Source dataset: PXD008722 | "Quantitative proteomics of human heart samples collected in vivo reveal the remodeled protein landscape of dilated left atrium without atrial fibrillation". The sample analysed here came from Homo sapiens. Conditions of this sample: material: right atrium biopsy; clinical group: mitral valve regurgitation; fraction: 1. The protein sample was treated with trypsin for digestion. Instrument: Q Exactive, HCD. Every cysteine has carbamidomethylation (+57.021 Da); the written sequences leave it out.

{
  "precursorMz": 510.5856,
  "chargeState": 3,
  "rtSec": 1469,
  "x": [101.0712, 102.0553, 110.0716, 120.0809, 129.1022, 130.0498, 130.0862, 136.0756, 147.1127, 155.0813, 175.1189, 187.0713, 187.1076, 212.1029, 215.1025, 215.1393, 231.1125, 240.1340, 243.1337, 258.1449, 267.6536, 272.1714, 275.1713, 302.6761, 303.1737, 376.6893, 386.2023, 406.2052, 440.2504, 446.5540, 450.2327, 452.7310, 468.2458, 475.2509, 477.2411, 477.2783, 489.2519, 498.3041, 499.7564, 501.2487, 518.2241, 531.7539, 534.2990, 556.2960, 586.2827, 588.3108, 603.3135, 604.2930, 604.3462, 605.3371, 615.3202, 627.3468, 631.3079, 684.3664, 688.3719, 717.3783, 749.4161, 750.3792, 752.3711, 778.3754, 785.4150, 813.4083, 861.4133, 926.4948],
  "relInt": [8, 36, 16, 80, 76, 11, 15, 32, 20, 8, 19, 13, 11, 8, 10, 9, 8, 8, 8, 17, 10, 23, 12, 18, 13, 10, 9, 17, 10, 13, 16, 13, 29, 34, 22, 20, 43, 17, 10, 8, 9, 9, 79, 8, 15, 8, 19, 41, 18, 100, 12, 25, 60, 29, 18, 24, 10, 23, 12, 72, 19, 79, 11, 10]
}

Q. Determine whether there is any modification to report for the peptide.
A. Yes, the peptide carries cyclisation to pyroglutamate on the N-terminus and oxidation on M7.

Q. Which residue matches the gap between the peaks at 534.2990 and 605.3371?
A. The match is alanine (A): gap 71.0381, residue mass 71.0371.

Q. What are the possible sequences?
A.
1) [Gln->pyro-Glu]-QDKIYFM[Oxidation]AGSSRK [0.99]

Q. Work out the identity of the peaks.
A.
605.3371: y6
120.0809: immonium F
534.2990: y5
129.1022: y1-H2O
778.3754: b6
631.3079: b5
489.2519: precursor-CH4SO+++
136.0756: immonium Y
468.2458: b4
750.3792: a6
477.2783: y4
147.1127: y1
603.3135: a5
688.3719: y7-CH4SO
130.0862: y1-NH3
303.1737: y6++
752.3711: y7
861.4133: b7-CH4SO
499.7564: y9-CH4SO++
267.6536: y5++
376.6893: y7++
440.2504: a4
531.7539: y9++
588.3108: y6-NH3
101.0712: immonium Q

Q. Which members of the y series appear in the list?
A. y1, y4, y5, y6, y7 and y9.

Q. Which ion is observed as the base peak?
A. At m/z 605.3371: y6, corresponding to the last 6 residues (AGSSRK), charge 1+.

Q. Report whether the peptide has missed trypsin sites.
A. Yes, 2; the enzyme did not cut after K3 and R12.